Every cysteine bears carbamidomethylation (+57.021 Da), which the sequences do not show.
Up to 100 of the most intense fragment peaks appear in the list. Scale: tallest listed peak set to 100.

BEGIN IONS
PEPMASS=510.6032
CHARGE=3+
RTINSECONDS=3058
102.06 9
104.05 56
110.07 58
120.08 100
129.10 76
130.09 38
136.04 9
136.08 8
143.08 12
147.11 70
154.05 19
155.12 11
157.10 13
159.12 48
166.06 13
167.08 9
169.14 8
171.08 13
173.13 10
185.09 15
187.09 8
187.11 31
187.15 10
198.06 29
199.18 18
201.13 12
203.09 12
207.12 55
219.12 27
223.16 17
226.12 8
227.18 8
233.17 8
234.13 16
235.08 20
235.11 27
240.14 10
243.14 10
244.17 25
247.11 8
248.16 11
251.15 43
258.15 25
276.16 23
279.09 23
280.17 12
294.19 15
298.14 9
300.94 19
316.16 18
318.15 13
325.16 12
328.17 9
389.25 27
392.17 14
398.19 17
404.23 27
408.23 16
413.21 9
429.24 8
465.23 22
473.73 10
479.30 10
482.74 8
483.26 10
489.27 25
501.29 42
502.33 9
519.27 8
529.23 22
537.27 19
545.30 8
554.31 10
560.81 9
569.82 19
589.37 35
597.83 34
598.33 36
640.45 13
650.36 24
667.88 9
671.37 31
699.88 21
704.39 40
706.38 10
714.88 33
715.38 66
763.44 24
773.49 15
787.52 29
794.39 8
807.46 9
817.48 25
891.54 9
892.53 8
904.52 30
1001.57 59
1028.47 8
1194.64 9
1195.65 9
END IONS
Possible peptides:
- MM[Oxidation]LHPSIDSLLEK, 0.80
- M[Oxidation]MLHPSIDSLLEK, 0.15
The site of the modification is ambiguous.
What each peak is, taking the likeliest candidate: imm E = 102.06; imm M = 104.05; imm H = 110.07; y1-H2O = 129.10; y1-NH3 = 130.09; y1 = 147.11; y2-H2O = 258.15; y2 = 276.16; b2 = 279.09; int(SID-H2O) = 298.14; int(SID) = 316.16; b3-CH4SO = 328.17; y3 = 389.25; b3 = 392.17; int(M[Oxidation]LH) = 398.19; int(PSID) = 413.21; int(IDSL) = 429.24; b4-CH4SO = 465.23; parent-CH4SO+++ = 489.27; y4 = 502.33; b4 = 529.23; y10-H2O++ = 560.81; y10++ = 569.82; y5 = 589.37; y12-CH4SO++ = 667.88; y12++ = 699.88; y6 = 704.39; y7 = 817.48; y8 = 904.52; y9 = 1001.57; b9 = 1028.47
Likely also present: VSFSTDKLIENFK (3+, m/z 509.95): b2 = 187.11; y2 = 294.19; y3 = 408.23; y4 = 537.27; y5 = 650.36; y6 = 763.44; y7 = 891.54

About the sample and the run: Sample conditions: material: bacterial cells; medium: meat simulation medium; time: exponential growth phase. Protein digestion was performed with trypsin. Spectra were acquired by HCD fragmentation; the instrument was Q Exactive HF-X.